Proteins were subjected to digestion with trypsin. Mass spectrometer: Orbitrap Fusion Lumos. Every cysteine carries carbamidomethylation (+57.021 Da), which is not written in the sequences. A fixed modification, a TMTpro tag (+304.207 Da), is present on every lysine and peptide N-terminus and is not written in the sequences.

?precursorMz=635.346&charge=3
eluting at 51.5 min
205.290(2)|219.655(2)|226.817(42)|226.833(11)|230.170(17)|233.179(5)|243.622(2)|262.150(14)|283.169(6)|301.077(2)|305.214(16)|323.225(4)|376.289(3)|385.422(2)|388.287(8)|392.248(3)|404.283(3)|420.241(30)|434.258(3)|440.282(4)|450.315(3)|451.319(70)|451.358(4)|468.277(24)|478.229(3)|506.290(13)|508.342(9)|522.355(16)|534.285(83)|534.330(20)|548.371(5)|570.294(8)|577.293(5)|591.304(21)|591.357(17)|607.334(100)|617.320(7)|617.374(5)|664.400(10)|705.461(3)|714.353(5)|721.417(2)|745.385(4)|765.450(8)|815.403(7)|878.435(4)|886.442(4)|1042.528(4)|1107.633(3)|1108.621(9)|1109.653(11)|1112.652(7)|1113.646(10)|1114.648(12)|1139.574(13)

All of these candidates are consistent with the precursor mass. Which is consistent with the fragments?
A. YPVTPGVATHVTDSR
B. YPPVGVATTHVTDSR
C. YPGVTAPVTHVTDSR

Select A (YPVTPGVATHVTDSR). b and y ions matched to peaks: 12 for A, 6 for B and 7 for C.

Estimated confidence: very strong
Identified fragments: [(468.277, "b1"), (305.214, "intact tag"), (262.150, "y2"), (1139.574, "y11"), (664.400, "b3"), (570.294, "y11 2+"), (765.450, "b4"), (815.403, "y7"), (714.353, "y6"), (577.293, "y5"), (886.442, "y8"), (1042.528, "y10"), (440.282, "a1"), (478.229, "y4")]